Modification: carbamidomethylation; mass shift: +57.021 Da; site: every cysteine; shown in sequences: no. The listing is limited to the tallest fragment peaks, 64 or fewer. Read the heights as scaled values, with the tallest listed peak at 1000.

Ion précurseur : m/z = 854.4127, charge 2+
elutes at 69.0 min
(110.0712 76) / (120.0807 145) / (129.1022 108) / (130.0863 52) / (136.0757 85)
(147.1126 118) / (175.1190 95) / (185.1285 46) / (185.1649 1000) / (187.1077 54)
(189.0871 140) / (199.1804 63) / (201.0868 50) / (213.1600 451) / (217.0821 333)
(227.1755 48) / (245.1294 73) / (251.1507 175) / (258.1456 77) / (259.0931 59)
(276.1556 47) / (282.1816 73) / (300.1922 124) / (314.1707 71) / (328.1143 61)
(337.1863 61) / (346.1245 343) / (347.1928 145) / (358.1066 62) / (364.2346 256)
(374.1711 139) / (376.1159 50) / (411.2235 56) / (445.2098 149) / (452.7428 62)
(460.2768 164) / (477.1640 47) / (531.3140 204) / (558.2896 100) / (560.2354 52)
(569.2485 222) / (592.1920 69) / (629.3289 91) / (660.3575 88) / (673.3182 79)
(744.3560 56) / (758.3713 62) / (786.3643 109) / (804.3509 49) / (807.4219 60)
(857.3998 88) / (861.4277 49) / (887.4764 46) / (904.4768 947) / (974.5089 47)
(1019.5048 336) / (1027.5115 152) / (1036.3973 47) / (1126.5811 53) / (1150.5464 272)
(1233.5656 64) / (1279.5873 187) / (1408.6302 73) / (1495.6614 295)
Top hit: LVSEEMDPFEALAEK
Match probability: 99%
Modifications: none
Elemental formula: C75H118N16O27S
Mass error: +2.1 ppm
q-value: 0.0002
Source protein: 2-hydroxyacyl-CoA dehydratase (GQ588_12615, A0A857DJ96)
Specificity: one end was not made by the enzyme
Interpreted peaks: 120.08 [imm F] | 129.10 [y1-H2O+] | 130.09 [y1-NH3+] | 147.11 [y1+] | 185.13 [int(AL)] | 185.16 [a2+] | 187.11 [int(VS)] | 189.09 [int(SE-CO)] | 201.09 [int(EA)] | 213.16 [b2+] | 217.08 [int(SE)] | 245.13 [int(PF)] | 258.15 [y2-H2O+] | 259.09 [int(EE)] | 276.16 [y2+] | 282.18 [b3-H2O+] | 300.19 [b3+] | 314.17 [int(EAL)] | 328.11 [int(SEE-H2O)] | 346.12 [int(SEE)] | 347.19 [y3+] | 358.11 [int(EMD-H2O)] | 374.17 [int(PFE)] | 376.12 [int(EMD)] | 411.22 [b4-H2O+] | 445.21 [int(PFEA)] | 452.74 [y8++] | 460.28 [y4+] | 477.16 [int(SEEM)] | 531.31 [y5+] | 558.29 [int(PFEAL)] | 629.33 [int(PFEALA)] | 660.36 [y6+] | 804.35 [b7+] | 807.42 [y7+] | 904.48 [y8+] | 1019.50 [y9+] | 1150.55 [y10+] | 1279.59 [y11+] | 1408.63 [y12+] | 1495.66 [y13+]

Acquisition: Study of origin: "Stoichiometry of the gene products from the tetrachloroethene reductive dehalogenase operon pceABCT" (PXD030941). The sample is from Dehalobacter restrictus. Cleaved with trypsin. Acquisition details: instrument Orbitrap Exploris 480, fragmentation HCD.